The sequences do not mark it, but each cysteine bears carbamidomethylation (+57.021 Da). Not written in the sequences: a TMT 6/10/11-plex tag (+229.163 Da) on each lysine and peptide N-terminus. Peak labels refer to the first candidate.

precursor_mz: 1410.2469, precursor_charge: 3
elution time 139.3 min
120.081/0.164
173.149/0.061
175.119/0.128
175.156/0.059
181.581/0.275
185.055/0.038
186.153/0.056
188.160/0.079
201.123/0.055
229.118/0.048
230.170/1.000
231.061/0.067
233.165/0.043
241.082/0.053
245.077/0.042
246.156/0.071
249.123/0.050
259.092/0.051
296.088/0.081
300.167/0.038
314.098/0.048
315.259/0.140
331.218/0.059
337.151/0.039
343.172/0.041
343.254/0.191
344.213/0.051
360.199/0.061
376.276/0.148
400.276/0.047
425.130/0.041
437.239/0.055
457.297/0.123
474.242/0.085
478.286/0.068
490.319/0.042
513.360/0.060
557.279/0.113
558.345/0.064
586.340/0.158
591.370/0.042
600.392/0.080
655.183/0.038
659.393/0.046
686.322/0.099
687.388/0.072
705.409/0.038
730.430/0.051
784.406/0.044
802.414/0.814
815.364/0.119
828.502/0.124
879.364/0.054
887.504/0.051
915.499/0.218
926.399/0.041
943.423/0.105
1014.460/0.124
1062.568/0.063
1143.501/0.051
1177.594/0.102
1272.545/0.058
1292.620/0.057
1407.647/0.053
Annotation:
  175.119 y1 +R
  246.156 y2 +A
  360.199 y3 +N
  474.242 y4 +N
  879.364 y7 +EEM[+15.9949]
  343.254 b1 +I
  457.297 b2 +N
  586.340 b3 +E
  687.388 b4 +T
  802.414 b5 +D
  915.499 b6 +I
  1062.568 b7 +F
  1177.594 b8 +D
  1292.620 b9 +D
  1407.647 b10 +D
  343.172 y3-NH3
  557.279 y5-CH4SO
  686.322 y6-CH4SO
  815.364 y7-CH4SO
  943.423 y8-CH4SO
  1014.460 y9-CH4SO
  1143.501 y10-CH4SO
  1272.545 y11-CH4SO
  784.406 b5-H2O
  315.259 a1
  558.345 a3
  659.393 a4
  887.504 a6
  201.123 int. DI-CO
  229.118 int. DI
  231.061 int. DD
  241.082 int. EE-H2O
  245.077 int. DE
  259.092 int. EE
  120.081 imm F
  230.170 cleaved tag
Putative peptide: INETDIFDDDGQNGVEFLDDES[+79.9663]DEEAQEEM[+15.9949]NNAR
How sure: 90%
Close rivals: nothing close
Bonds covered: 15 of 33 | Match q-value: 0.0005 | Species: Plasmodium falciparum | Neutral mass: 4227.719 Da

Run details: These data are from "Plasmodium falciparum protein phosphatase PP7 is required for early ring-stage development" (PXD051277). Material from Plasmodium falciparum 3D7 was analysed. Sample details: strain: 3D7 DiCre PP7-HA:loxP; material: schizonts (saponin-lysed parasite pellet); medium: RPMI 1640 with Albumax II in human erythrocytes; extract: SMOAC phosphopeptide enrichment, basic reversed-phase fractionation; tmt channels: vehicle (DMSO) vs rapamycin-induced PP7 disruption, 5 each; fraction: fraction 4. The proteins underwent trypsin digestion. The peptide ions were fragmented by HCD; the mass spectrometer was Orbitrap Eclipse.